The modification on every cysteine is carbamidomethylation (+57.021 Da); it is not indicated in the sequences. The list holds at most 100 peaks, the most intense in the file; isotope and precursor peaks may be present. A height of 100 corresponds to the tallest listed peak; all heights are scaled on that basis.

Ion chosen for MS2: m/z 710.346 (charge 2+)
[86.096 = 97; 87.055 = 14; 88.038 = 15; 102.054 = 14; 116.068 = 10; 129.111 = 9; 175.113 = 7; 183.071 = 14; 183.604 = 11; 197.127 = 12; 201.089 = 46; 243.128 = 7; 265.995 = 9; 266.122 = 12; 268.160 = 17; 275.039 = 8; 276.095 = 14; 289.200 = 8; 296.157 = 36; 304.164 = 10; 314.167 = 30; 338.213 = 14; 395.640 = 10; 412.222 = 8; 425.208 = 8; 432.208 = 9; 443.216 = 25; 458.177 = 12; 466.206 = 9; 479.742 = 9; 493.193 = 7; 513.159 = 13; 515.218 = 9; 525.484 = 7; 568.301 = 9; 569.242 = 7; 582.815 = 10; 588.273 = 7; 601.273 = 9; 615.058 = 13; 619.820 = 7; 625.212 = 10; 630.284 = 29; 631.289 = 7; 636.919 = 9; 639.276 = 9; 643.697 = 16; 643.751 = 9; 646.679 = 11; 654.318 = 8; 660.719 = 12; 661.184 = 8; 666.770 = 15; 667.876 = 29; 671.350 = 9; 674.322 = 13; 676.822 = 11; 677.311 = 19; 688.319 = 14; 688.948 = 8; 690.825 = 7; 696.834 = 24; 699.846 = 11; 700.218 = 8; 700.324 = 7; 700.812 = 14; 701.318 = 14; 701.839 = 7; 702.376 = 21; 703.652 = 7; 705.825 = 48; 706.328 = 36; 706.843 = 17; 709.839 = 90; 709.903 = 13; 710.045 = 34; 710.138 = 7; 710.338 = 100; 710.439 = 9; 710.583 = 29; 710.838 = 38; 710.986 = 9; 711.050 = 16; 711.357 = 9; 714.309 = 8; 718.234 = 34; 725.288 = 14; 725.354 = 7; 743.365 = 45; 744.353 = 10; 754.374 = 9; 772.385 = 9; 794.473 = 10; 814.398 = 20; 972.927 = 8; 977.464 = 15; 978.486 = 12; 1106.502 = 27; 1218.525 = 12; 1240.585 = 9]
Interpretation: EAIEYAIENDRP
Reliability: high, 99%
Chemical formula: C61H94N16O23
Matched intensity: 38%
Bond coverage: 7 of 11
Protein's organism: Haloferax mediterranei
Cleavage: one end was not made by the enzyme
Assignments: 86.096 is imm. L/I, 87.055 is imm. N, 88.038 is imm. D, 102.054 is a_1, 116.068 is y_1, 201.089 is b_2, 296.157 is b_3-H2O, 314.167 is b_3, 425.208 is b_4-H2O, 443.216 is b_4, 515.218 is int. ENDR, 588.273 is b_5-H2O, 630.284 is y_5, 631.289 is y_5 isotope, 677.311 is b_6, 701.839 is precursor-NH3++, 710.338 is precursor++, 710.838 is precursor++ isotope, 725.354 is y_6-H2O, 743.365 is y_6, 772.385 is b_7-H2O, 814.398 is y_7, 977.464 is y_8, 1106.502 is y_9

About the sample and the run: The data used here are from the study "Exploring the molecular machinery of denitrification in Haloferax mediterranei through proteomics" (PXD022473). Species: Haloferax mediterranei ATCC 33500. Conditions of this sample: strain: R-4 (ATCC 33500); material: membrane fraction (detergent micelles); genotype: wild type; treatment: anaerobic with 50 mM nitrate (denitrifying); time: 6 days anaerobic incubation; medium: 20% salt water with 0.5% yeast extract; extract: Triton X-100 solubilised membrane proteins; method: reversed-phase peptide LC, positive ESI QTOF, Auto MS/MS. Proteolysis: trypsin. Fragmentation by CID.